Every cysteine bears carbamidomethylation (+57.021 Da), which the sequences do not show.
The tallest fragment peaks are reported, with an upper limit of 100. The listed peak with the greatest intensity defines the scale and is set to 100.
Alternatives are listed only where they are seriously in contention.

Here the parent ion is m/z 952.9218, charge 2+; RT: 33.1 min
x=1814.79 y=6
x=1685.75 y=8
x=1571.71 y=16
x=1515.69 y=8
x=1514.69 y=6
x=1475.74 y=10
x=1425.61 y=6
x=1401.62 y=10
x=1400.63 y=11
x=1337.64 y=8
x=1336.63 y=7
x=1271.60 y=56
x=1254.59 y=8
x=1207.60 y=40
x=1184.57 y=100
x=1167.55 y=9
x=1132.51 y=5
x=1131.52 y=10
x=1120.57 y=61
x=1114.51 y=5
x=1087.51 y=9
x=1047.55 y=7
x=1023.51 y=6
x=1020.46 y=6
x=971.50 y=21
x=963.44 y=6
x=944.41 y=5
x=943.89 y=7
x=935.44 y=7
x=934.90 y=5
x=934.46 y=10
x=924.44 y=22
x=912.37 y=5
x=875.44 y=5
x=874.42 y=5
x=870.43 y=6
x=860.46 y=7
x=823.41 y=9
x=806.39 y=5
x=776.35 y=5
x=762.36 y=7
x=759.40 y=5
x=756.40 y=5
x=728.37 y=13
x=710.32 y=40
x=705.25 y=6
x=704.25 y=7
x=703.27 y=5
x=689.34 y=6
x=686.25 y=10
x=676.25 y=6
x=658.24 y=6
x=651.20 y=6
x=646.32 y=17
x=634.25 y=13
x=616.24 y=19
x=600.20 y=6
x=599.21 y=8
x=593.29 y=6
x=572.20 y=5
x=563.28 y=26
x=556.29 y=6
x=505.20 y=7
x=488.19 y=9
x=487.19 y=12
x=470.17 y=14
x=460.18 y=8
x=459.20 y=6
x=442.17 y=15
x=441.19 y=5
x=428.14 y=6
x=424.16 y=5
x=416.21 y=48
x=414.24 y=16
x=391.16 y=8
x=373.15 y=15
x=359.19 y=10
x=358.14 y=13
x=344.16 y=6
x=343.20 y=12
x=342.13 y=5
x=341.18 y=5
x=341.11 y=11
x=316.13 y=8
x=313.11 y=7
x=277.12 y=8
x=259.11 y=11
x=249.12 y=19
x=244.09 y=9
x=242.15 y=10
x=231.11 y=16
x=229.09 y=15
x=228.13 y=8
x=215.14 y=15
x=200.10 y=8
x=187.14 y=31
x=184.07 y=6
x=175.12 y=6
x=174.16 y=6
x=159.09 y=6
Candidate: EFNNESPYTIM[Oxidation]FGPDK (prob. 99%)
Modified residues: oxidation on M11
Calculated monoisotopic mass: 1903.8298 Da
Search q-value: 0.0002
Fragment ions:
359.19: y3
416.21: y4
563.28: y5
710.32: y6
823.41: y7
924.44: y8
1087.51: y9
1184.57: y10
1271.60: y11
1400.63: y12
1514.69: y13
277.12: b2
391.16: b3
505.20: b4
634.25: b5
341.18: y3-H2O
646.32: y6-CH4SO
759.40: y7-CH4SO
806.39: y7-NH3
860.46: y8-CH4SO
1023.51: y9-CH4SO
1120.57: y10-CH4SO
1167.55: y10-NH3
1207.60: y11-CH4SO
1254.59: y11-NH3
1336.63: y12-CH4SO
259.11: b2-H2O
373.15: b3-H2O
487.19: b4-H2O
488.19: b4-NH3
616.24: b5-H2O
703.27: b6-H2O
704.25: b6-NH3
249.12: a2
944.41: precursor-NH3(2+)
187.14: internal TI-CO
215.14: internal TI
229.09: internal NN
244.09: internal NE
358.14: internal NNE
1337.64: y12-CH4SO 13C
1515.69: y13 13C

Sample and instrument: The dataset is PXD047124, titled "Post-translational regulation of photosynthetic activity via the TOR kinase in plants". The sample derives from Nicotiana benthamiana. Recorded for this sample: material: leaf; treatment: biotin labelling; time: 2 h; extract: streptavidin enrichment of biotinylated proteins. The peptides result from digestion with trypsin. Fragment spectra were generated by HCD and measured on Q Exactive.